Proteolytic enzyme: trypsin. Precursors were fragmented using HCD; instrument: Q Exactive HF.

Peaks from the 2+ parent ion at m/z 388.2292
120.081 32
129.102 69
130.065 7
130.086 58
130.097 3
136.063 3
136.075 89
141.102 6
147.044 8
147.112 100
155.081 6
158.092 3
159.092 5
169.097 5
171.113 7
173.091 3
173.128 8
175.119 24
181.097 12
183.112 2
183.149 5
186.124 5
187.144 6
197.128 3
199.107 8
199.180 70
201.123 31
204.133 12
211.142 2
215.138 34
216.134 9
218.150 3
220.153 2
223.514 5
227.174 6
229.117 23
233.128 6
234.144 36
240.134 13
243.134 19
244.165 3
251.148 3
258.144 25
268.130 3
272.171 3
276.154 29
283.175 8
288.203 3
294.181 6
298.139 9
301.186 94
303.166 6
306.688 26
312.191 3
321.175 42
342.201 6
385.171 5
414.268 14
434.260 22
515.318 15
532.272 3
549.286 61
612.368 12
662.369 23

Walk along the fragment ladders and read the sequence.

From precursor m/z 388.2292 and charge 2+, the neutral mass comes to 774.444 Da.

y series from the C-terminal end, starting value H2O + H+ (19.018):
y1 147.112: +128.094 = K
y2 234.144: +87.032 = S
y3 321.175: +87.031 = S
y4 434.260: +113.085 = L/I
y5 549.286: +115.026 = D
y6 662.369: +113.083 = L/I
Remaining mass between the last y ion and MH+: 113.08 = L/I

b ions read from the N-terminal end; the starting point is a proton (1.007):
b2 227.174: +226.167 = perhaps L/I + L/I
b3 342.201: +115.027 = D

The match is LIDLSSK (calculated mass 774.449 Da). The masses do not tell L from I, so that choice is not read from the ladders.

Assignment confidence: probable, 95%
Peak identities:
147.11 → y1
199.18 → a2
129.10 → y1-H2O
549.29 → y5
130.09 → y1-NH3
321.18 → y3
234.14 → y2
662.37 → y6
434.26 → y4
216.13 → y2-H2O
227.17 → b2
342.20 → b3
303.17 → y3-H2O